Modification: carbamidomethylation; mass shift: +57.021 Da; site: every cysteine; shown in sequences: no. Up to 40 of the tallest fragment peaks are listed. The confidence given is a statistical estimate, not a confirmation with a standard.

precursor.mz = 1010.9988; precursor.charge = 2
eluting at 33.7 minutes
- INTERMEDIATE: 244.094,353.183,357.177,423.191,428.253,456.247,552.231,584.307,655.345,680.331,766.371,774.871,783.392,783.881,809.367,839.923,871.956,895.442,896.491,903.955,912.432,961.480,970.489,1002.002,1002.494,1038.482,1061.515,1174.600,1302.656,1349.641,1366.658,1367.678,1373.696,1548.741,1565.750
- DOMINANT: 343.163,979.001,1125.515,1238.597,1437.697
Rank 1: VDQLQAQLSTQEKEM[Oxidation]EK
Confidence in the match: 99%
Formula: C83H141N23O33S
Source protein: Calcium-binding and coiled-coil domain-containing protein 2 (CALCOCO2, Q13137)
Position in protein: 230-246
Organism: Homo sapiens
Peak annotations:
y3: 423.191
y4: 552.231
y5: 680.331
y6: 809.367
y8: 1038.482
y9: 1125.515
y10: 1238.597
y11: 1366.658
y12: 1437.697
y13: 1565.750
y14^2+: 839.923
y15^2+: 903.955
b3: 343.163
b4: 456.247
b5: 584.307
b6: 655.345
b8: 896.491
y9-CH4SO: 1061.515
y10-CH4SO: 1174.600
y11-CH4SO: 1302.656
y11-NH3: 1349.641
y12-CH4SO: 1373.696
y13-NH3: 1548.741
y13-NH3^2+: 774.871
y15-CH4SO^2+: 871.956
y15-NH3^2+: 895.442
b7-NH3: 766.371
a4: 428.253
precursor-CH4SO^2+: 979.001
precursor-H2O^2+: 1002.002
precursor-NH3^2+: 1002.494
int(DQ): 244.094
int(DQL): 357.177

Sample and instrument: Source species: Homo sapiens. Cleavage enzyme: trypsin. For these spectra the fragmentation method was HCD.